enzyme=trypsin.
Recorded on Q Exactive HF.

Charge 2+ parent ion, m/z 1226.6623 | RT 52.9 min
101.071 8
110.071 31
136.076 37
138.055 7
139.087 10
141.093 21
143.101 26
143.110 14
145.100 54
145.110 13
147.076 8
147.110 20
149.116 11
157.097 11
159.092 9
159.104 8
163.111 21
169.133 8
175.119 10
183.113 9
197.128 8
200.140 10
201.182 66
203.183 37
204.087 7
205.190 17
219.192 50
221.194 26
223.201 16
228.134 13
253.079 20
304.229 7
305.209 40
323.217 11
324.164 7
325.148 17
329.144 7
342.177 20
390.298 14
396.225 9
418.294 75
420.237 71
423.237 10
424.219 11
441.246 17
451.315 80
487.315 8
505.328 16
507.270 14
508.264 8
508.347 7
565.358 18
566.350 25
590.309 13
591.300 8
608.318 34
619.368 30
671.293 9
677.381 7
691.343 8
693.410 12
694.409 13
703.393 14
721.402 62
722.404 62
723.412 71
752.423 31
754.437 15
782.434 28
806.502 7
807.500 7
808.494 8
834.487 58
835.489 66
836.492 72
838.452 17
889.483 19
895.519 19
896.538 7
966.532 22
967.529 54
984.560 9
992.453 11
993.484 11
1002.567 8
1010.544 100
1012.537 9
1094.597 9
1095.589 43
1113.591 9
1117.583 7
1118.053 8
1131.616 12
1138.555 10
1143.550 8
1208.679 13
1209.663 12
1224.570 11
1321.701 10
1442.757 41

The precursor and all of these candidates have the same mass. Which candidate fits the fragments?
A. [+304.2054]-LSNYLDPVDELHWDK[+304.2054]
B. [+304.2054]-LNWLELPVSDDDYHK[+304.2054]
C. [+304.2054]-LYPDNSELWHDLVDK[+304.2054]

Candidate A. Matched b and y ion counts: 14 for A, 2 for B and 3 for C.

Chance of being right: 90%
Marked peaks: 451.32 = y1, 566.35 = y2, 752.42 = y3, 889.48 = y4, 1002.57 = y5, 1131.62 = y6, 1442.76 = y9, 418.29 = b1, 505.33 = b2, 619.37 = b3, 782.43 = b4, 895.52 = b5, 1010.54 = b6, 1321.70 = b9, 984.56 = y5-H2O, 1113.59 = y6-H2O, 487.32 = b2-H2O, 390.30 = a1, 754.44 = a4, 691.34 = internal-PVDELH, 110.07 = H immonium, 136.08 = Y immonium, 159.09 = W immonium